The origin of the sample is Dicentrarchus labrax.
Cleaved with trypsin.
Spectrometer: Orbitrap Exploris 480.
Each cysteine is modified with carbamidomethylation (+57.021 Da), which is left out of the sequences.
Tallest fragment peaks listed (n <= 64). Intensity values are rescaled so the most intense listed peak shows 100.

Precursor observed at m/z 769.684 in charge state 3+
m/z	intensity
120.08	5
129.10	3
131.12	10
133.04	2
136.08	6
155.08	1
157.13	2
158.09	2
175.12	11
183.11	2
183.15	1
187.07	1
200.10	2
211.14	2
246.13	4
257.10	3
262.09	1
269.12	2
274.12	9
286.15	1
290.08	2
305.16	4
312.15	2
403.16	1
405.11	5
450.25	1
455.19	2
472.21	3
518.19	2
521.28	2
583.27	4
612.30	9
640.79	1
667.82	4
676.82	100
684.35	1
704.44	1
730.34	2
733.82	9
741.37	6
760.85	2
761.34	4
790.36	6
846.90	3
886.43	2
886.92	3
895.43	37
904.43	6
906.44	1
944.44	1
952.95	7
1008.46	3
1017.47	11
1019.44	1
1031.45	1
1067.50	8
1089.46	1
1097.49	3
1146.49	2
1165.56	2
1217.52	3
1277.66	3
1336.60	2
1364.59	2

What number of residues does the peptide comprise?
Residue count: 20.

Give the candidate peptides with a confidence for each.
LCEDPLLGEDTTSETEGRER
Confidence in the match: 99%
Also possible: -

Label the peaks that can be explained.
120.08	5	?
129.10	3	?
131.12	10	?
133.04	2	immonium C(cam)
136.08	6	?
155.08	1	?
157.13	2	?
158.09	2	y1-NH3
175.12	11	y1
183.11	2	?
183.15	1	?
187.07	1	?
200.10	2	?
211.14	2	?
246.13	4	a2
257.10	3	?
262.09	1	?
269.12	2	?
274.12	9	b2
286.15	1	y2-H2O
290.08	2	?
305.16	4	?
312.15	2	?
403.16	1	b3
405.11	5	int. CED
450.25	1	?
455.19	2	?
472.21	3	int. EGRE
518.19	2	b4
521.28	2	?
583.27	4	y10++
612.30	9	?
640.79	1	y11++
667.82	4	?
676.82	100	?
684.35	1	?
704.44	1	?
730.34	2	y6-NH3
733.82	9	y13++
741.37	6	?
760.85	2	?
761.34	4	?
790.36	6	y14++
846.90	3	y15++
886.43	2	y16-H2O++
886.92	3	y16-NH3++
895.43	37	y16++
904.43	6	?
906.44	1	?
944.44	1	y17-NH3++
952.95	7	y17++
1008.46	3	y18-H2O++
1017.47	11	y18++
1019.44	1	?
1031.45	1	?
1067.50	8	?
1089.46	1	?
1097.49	3	y19++
1146.49	2	?
1165.56	2	?
1217.52	3	?
1277.66	3	?
1336.60	2	?
1364.59	2	?